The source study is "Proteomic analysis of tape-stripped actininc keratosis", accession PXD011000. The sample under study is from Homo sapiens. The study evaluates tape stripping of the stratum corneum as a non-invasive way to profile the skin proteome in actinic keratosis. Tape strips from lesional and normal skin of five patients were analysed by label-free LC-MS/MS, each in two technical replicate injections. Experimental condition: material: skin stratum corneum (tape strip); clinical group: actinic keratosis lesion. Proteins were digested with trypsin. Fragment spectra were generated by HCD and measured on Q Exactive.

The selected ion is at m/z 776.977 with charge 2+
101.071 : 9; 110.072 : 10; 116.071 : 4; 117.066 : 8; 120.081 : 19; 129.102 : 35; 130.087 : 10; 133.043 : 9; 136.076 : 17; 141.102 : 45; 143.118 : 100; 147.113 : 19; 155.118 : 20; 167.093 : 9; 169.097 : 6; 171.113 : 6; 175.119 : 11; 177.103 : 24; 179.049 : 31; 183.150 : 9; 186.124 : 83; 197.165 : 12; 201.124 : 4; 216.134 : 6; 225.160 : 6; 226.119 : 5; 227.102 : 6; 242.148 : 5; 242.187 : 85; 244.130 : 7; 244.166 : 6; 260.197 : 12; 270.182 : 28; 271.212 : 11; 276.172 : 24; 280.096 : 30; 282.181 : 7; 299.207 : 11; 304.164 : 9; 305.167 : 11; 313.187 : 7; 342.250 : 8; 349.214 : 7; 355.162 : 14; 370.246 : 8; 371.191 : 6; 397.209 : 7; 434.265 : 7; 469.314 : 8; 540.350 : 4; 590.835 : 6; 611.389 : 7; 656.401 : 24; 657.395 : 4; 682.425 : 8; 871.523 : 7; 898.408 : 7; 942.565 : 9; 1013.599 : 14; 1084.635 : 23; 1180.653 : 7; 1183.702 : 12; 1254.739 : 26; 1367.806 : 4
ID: (cam)-KIAVAAASKPAVEIK
Posterior probability: 0.80
Other contenders: K(cam)IAVAAASKPAVEIK 0.10
Species: Homo sapiens | Measured neutral mass: 1551.939 Da
Fragment assignments (best match): 129.102 y1-H2O+, 130.087 y1-NH3+, 147.113 y1+, 186.124 b1+, 242.148 int(AVA), 242.187 y2-H2O+, 260.197 y2+, 271.212 a2+, 282.181 b2-NH3+, 299.207 b2+, 313.187 int(SKP), 342.250 a3+, 370.246 b3+, 397.209 int(PAVE), 469.314 b4+, 540.350 b5+, 611.389 b6+, 656.401 y6+, 682.425 b7+, 871.523 y8+, 942.565 y9+, 1013.599 y10+, 1084.635 y11+, 1183.702 y12+, 1254.739 y13+